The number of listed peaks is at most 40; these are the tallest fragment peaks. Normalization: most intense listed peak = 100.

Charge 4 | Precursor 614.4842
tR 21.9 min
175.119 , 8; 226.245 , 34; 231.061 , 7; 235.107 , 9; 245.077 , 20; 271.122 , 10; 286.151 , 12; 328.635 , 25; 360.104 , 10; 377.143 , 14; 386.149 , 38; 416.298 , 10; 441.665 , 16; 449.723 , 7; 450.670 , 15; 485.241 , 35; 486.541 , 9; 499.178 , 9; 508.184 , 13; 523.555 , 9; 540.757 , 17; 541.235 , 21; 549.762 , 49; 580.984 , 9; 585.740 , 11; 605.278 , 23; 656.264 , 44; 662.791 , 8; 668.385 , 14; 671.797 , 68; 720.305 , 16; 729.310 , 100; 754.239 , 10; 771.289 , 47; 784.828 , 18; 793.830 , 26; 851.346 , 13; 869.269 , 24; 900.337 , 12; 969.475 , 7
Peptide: REAS[+79.9663]DDDEDDEEADDHDKLR 99%
PTMs: phosphorylation on S4
Chemical formula: C91H140N29O49P
Calculated mass: 2453.9092 Da
Precursor error: -0.6 ppm
Intensity explained: 87%
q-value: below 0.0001
Explained peaks: 175.12 y1+ +R | 416.30 y3+ +KL | 668.39 y5+ +HD | 449.72 y7++ +DD | 969.48 y8+ +A | 485.24 y8++ | 549.76 y9++ +E | 671.80 y11++ +DE | 729.31 y12++ +D | 486.54 y12+++ | 793.83 y13++ +E | 851.35 y14++ +D | 286.15 b2+ +RE | 754.24 b6+ | 869.27 b7+ +D | 540.76 y9-H2O++ | 605.28 y10-H2O++ | 662.79 y11-H2O++ | 720.31 y12-H2O++ | 784.83 y13-H2O++ | 541.24 b5-H3PO4+ | 271.12 b5-H3PO4++ | 656.26 b6-H3PO4+ | 328.64 b6-H3PO4++ | 771.29 b7-H3PO4+ | 386.15 b7-H3PO4++ | 900.34 b8-H3PO4+ | 450.67 b8-H3PO4++ | 508.18 b9-H3PO4++ | 231.06 internal-DD | 245.08 internal-DE | 360.10 internal-DDE

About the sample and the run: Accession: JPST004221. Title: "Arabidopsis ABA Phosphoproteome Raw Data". This one is from Arabidopsis thaliana. The study tracks how the Arabidopsis phosphoproteome responds to abscisic acid over time in shoots and roots. Two-week-old wild-type Col-0 seedlings were treated with 50 µM ABA for 0, 15, 30 and 90 min, with three independent biological replicates per condition. The sample: strain: Col-0; genotype: wild type; material: root; treatment: abscisic acid (ABA); dose: 50 µM; time: 0 min; extract: phosphopeptide enrichment (HAMMOC). For digestion, trypsin was used. Fragmentation by HCD; spectra measured on Q Exactive.